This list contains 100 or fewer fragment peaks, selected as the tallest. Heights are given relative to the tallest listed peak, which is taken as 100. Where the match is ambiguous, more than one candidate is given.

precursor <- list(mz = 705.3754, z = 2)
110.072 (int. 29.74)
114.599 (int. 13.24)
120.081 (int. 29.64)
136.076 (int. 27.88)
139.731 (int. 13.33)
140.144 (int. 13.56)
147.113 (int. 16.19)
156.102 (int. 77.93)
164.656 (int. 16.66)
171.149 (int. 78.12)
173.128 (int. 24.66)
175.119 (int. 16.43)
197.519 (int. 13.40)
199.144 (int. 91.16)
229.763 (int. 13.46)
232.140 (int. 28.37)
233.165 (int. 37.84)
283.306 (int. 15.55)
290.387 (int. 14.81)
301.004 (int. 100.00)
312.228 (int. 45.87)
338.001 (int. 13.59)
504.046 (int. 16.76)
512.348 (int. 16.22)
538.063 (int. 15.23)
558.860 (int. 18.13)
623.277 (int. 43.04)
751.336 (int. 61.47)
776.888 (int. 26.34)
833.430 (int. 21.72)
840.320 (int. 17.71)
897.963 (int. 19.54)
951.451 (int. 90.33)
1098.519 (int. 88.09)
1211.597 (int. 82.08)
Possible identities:
1. VVLFK[Lactyl]QFDEGR [0.90]
Precursor mass error: +0.8 ppm
Intensity explained: 52%
Neutral mass: 1408.736 Da
Peak assignments:
120.081 → Imm-F
171.149 → a2
175.119 → y1
199.144 → b2
232.140 → y2
312.228 → b3
623.277 → y5
751.336 → y6
951.451 → y7
1098.519 → y8
1211.597 → y9

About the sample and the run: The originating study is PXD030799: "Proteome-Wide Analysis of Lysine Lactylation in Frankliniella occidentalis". Sample organism: Frankliniella sp. BIOUG14947-G11. Conditions of this sample: material: whole insect; extract: anti-lactyllysine immunoaffinity enrichment. Proteins were digested with trypsin. Which instrument and fragmentation? Q Exactive HF and HCD.